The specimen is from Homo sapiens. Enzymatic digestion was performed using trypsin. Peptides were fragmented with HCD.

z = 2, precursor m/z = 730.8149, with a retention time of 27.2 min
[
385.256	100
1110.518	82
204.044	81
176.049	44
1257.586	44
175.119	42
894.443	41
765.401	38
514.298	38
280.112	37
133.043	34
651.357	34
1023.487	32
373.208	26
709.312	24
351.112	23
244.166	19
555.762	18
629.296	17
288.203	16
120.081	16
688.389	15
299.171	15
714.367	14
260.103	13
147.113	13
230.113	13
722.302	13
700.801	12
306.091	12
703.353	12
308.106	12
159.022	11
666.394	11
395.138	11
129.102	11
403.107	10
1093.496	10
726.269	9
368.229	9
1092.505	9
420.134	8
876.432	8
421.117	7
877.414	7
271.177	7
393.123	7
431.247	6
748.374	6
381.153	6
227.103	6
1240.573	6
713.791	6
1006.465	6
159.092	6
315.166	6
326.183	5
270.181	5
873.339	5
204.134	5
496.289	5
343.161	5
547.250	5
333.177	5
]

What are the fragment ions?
{"F immonium": 120.08, "C(cam) immonium": 133.04, "y1": 175.12, "a1": 176.05, "b1": 204.04, "EP internal": 227.10, "y2-NH3": 271.18, "y2": 288.20, "y5²⁺": 326.18, "b2": 351.11, "y3-NH3": 368.23, "ENH internal": 381.15, "y3": 385.26, "b3-H2O": 420.13, "y4-H2O": 496.29, "y4": 514.30, "y9-NH3²⁺": 547.25, "y9²⁺": 555.76, "y10²⁺": 629.30, "y5": 651.36, "precursor-NH3²⁺": 722.30, "y6-NH3": 748.37, "y6": 765.40, "y7-H2O": 876.43, "y7-NH3": 877.41, "y7": 894.44, "y8-NH3": 1006.47, "y8": 1023.49, "y9-H2O": 1092.51, "y9-NH3": 1093.50, "y9": 1110.52, "y10": 1257.59}

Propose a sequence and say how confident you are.
[Carbamyl]-C[Carbamidomethyl]FSEENHEPLR
Confidence: 99%

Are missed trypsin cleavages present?
No, none.

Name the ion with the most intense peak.
m/z 385.256 is assigned as y3, that is, the last 3 residues (PLR), charge 1+.

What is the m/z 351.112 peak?
The peak at m/z 351.112 is b2: the first 2 residues (CF), charge 1+.

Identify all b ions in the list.
b1 and b2.